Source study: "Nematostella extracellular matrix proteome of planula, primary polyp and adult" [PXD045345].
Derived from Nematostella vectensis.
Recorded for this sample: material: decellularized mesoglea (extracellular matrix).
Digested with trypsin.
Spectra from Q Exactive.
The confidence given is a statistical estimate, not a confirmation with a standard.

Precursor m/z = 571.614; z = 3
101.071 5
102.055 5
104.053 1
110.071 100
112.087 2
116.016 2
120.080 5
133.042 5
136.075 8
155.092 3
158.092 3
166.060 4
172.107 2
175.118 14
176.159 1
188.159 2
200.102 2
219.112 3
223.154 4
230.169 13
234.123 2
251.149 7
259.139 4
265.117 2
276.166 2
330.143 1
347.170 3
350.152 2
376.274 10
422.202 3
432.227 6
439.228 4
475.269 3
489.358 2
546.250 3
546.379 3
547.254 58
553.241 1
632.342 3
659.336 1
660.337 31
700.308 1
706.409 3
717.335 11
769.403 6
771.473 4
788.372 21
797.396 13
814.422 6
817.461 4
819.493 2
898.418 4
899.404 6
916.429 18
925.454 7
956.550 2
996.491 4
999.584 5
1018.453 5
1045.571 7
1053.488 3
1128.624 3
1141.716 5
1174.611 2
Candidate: (+229.16)-SDDLHQAFMYTR (prob. 0.99)
Formula: C72[13C]4H114N19[15N]O23S
Share of listed intensity explained: 80%
Backbone bonds with an ion: 9 of 11
Peaks accounted for: 110.071 (imm(H)) | 547.254 (b3) | 660.337 (b4) | 788.372 (y6) | 916.429 (y7) | 175.118 (y1) | 797.396 (b5) | 230.169 (intact tag) | 717.335 (y5) | 136.075 (imm(Y)) | 251.149 (internal LH) | 925.454 (b6) | 769.403 (a5) | 899.404 (y7-NH3) | 432.227 (b2) | 120.080 (imm(F)) | 101.071 (imm(Q)) | 439.228 (y3) | 223.154 (internal LH-CO) | 996.491 (b7) | 259.139 (y2-NH3) | 898.418 (y7-H2O) | 347.170 (internal QAF) | 422.202 (y3-NH3) | 1053.488 (y8) | 632.342 (a4) | 158.092 (y1-NH3) | 219.112 (internal AF) | 276.166 (y2) | 350.152 (internal AFM) | 200.102 (internal QA) | 265.117 (internal YT) | 172.107 (internal QA-CO) | 112.087 (imm(R-NH3)) | 104.053 (imm(M)) | 700.308 (y5-NH3) | 553.241 (y4-NH3)